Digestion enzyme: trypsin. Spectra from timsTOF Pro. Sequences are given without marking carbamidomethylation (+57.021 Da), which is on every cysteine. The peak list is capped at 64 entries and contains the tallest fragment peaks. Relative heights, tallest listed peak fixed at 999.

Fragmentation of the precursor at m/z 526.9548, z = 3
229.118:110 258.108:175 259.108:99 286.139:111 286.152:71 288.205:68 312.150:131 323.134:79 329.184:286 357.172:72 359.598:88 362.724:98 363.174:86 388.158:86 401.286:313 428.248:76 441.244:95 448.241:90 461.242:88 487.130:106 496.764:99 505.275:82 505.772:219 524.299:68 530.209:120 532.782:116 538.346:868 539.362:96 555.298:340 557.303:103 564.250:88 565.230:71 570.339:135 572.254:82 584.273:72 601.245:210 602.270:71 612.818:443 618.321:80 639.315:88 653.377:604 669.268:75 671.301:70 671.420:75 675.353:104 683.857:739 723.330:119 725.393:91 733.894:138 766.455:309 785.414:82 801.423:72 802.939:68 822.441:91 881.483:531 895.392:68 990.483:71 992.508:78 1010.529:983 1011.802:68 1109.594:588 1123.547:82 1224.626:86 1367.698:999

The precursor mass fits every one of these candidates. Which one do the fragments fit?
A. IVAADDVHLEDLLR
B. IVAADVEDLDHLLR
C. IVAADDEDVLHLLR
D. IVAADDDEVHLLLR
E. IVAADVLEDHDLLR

Answer: B, IVAADVEDLDHLLR.

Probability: 99%
Peaks accounted for:
  229.118 int VE
  258.108 int AAD
  286.139 int ADV
  288.205 y2
  401.286 y3
  441.244 y7++
  496.764 y8-H2O++
  505.772 y8++
  538.346 y4
  555.298 y9++
  612.818 y10++
  653.377 y5
  683.857 y12++
  766.455 y6
  881.483 y7
  992.508 y8-H2O
  1010.529 y8
  1109.594 y9
  1224.626 y10